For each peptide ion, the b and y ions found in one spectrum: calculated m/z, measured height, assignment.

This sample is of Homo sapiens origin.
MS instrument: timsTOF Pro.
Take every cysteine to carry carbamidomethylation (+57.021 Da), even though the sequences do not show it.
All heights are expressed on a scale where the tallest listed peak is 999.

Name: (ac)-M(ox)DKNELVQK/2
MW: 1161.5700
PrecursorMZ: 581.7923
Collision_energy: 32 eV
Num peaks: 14
275.17 528 y_2
305.08 278 b_2
374.24 480 y_3
433.18 214 b_3
487.32 287 y_4
547.22 296 b_4
616.37 169 y_5
676.26 999 b_5
730.41 745 y_6
789.34 564 b_6
858.50 438 y_7
888.41 447 b_7
973.53 374 y_8
1016.47 175 b_8

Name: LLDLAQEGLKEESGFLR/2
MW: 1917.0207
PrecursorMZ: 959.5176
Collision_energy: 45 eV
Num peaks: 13
227.18 375 b_2
342.20 596 b_3
455.29 61 b_4
526.32 127 b_5
579.32 458 y_5
654.38 618 b_6
708.37 541 y_6
783.42 281 b_7
837.41 320 y_7
840.45 210 b_8
965.51 585 y_8
1078.59 320 y_9
1135.61 999 y_10

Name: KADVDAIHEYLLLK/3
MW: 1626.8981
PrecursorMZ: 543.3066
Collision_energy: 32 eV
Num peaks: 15
373.28 455 y_3
486.36 544 y_4
490.25 924 b_9++
571.78 910 b_10++
600.30 693 b_6
649.43 522 y_5
657.38 999 y_11++
713.38 686 b_7
714.89 879 y_12++
778.47 962 y_6
850.44 306 b_8
915.53 358 y_7
979.48 663 b_9
1099.65 656 y_9
1255.63 432 b_11

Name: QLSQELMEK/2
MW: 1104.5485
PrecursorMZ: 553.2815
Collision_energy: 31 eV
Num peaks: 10
276.16 374 y_2
329.18 610 b_3
407.20 297 y_3
457.24 651 b_4
520.28 476 y_4
649.32 999 y_5
699.37 471 b_6
777.38 446 y_6
864.41 312 y_7
977.50 394 y_8

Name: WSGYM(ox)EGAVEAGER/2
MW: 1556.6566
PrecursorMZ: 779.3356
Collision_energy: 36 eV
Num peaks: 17
274.12 531 b_2
304.16 521 y_2
361.18 309 y_3
432.22 497 y_4
494.20 618 b_4
561.26 517 y_5
641.24 348 b_5
660.33 265 y_6
731.37 367 y_7
770.28 507 b_6
788.39 999 y_8
827.30 328 b_7
917.43 444 y_9
1064.47 666 y_10
1227.53 352 y_11
1284.55 574 y_12
1371.58 328 y_13

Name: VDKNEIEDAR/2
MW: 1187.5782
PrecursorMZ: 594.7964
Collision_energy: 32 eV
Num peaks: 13
215.10 340 b_2
246.16 380 y_2
361.18 293 y_3
457.24 322 b_4
490.23 358 y_4
586.28 206 b_5
603.31 369 y_5
732.35 344 y_6
828.41 185 b_7
846.40 999 y_7
943.44 239 b_8
974.49 326 y_8
1089.52 116 y_9